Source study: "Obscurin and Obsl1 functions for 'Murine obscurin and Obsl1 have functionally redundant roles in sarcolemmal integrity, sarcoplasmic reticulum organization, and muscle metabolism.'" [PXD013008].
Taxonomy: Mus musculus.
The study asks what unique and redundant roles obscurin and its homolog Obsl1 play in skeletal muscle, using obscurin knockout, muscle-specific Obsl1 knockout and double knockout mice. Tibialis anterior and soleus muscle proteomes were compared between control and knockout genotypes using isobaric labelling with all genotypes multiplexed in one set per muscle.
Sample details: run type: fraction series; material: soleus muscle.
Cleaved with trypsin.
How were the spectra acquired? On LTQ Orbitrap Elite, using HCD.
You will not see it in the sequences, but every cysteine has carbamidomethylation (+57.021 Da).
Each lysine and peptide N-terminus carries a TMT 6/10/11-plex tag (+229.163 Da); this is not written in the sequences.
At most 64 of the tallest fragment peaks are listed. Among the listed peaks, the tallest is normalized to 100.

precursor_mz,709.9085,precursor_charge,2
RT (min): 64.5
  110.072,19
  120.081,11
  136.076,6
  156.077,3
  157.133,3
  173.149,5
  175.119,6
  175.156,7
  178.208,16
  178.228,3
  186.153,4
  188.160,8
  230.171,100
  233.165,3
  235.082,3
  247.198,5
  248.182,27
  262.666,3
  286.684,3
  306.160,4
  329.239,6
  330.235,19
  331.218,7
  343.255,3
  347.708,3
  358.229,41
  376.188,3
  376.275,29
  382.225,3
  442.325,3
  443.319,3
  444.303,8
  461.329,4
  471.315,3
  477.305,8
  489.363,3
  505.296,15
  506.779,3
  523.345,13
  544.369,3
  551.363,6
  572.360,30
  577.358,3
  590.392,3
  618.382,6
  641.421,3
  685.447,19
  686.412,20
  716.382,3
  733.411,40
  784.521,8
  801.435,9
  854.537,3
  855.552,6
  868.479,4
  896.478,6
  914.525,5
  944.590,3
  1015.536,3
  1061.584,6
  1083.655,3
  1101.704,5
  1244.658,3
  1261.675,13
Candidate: QFLDYFK
Est. probability: 0.99
PTMs: only the fixed ones; Formula: C64[13C]8H105N11[15N]2O16; Mass error: +0.9 ppm; Matched intensity: 55%
Assigned peaks:
120.08: imm F
136.08: imm Y
230.17: cleaved tag
330.24: a1
358.23: b1
376.19: FLD internal
376.28: y1
477.31: a2
505.30: b2
523.35: y2
590.39: a3
618.38: b3
686.41: y3
716.38: b4-NH3
733.41: b4
801.44: y4
868.48: a5
896.48: b5
914.53: y5
1061.58: y6